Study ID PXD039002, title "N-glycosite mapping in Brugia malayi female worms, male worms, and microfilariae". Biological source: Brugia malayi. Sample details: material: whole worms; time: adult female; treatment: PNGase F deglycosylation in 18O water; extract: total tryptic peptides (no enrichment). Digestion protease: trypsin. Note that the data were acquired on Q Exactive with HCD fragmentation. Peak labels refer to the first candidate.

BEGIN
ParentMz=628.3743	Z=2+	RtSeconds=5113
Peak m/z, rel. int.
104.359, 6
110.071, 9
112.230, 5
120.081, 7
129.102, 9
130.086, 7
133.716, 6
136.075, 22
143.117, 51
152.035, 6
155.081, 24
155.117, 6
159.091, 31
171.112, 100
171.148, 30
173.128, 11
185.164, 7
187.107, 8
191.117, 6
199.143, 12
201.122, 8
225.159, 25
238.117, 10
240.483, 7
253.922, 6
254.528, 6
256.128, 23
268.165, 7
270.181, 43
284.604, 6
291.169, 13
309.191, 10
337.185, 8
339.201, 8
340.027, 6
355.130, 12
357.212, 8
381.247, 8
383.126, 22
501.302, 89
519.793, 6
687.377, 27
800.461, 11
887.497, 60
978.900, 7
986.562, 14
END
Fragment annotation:
129.10: y1-H2O
130.09: y1-NH3
143.12: a2
155.08: int. PG
159.09: immonium W
171.11: b2
171.15: int. VV-CO
173.13: int. SL-CO
187.11: int. VS
199.14: int. VV
201.12: int. SL
238.12: int. PGT-H2O
256.13: int. PGT
270.18: b3
357.21: int. AVVS
501.30: y5
687.38: y6
800.46: y7
887.50: y8
986.56: y9
Peptide call: VAVVSLWPGTVK (confident)
Mods: none
Elemental formula: C60H98N14O15
Calculated mass: 1254.7336 Da
Share of listed intensity explained: 71%
Backbone bonds with an ion: 6 of 11
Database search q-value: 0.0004
Precursor neutral mass: 1254.734 Da